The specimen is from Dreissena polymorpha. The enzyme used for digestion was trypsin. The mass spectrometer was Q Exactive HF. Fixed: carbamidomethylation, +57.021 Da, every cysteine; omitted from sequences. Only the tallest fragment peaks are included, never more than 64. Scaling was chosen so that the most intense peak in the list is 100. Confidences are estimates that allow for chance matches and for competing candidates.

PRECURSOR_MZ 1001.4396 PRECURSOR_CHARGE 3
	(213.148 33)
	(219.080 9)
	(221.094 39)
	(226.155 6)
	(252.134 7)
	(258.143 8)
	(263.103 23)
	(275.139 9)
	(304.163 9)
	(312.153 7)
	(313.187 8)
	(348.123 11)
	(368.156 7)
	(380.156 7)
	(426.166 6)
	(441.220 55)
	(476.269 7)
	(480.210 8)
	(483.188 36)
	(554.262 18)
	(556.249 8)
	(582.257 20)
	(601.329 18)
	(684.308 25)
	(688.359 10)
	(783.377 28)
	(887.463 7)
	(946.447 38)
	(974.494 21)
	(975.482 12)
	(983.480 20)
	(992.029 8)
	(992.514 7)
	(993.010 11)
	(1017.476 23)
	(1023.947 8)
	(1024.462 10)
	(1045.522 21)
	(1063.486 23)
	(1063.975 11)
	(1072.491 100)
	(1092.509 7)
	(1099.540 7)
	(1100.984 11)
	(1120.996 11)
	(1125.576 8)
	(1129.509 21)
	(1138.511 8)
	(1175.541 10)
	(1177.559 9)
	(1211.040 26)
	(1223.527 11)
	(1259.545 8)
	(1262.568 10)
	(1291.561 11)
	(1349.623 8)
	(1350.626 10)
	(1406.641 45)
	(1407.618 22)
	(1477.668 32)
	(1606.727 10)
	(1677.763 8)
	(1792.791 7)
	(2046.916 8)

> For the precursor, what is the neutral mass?
3001.297 Da, the result of (m/z minus 1.00728) times 3.

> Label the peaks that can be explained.
221.094 → b2
252.134 → GPP internal
263.103 → FD internal
304.163 → y2
368.156 → b3
426.166 → YFD internal
441.220 → y3
483.188 → b4
554.262 → a5
556.249 → y4
582.257 → b5
684.308 → y5
783.377 → y6
946.447 → y7
1017.476 → y8
1023.947 → y20^2
1063.486 → y21-18^2
1063.975 → y21-17^2
1072.491 → y21^2
1100.984 → y22^2
1120.996 → y23-17^2
1129.509 → y23^2
1175.541 → y10
1211.040 → y24^2
1262.568 → y11
1349.623 → y12
1350.626 → y12 M+1
1406.641 → y13
1477.668 → y14
1606.727 → y15
1677.763 → y16
2046.916 → y20

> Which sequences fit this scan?
GYFDVYGGPPGTNAEAGSSGTAYVQDHER
Confidence: 90%
Runners-up: -

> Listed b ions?
b2, b3, b4 and b5.

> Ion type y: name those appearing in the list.
y2, y3, y4, y5, y6, y7, y8, y10, y11, y12, y13, y14, y15, y16, y20, y21, y22, y23 and y24.

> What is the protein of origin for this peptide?
F5/8 type C domain-containing protein (DPMN_003957, A0A9D4MPW6), residues 3704 to 3732.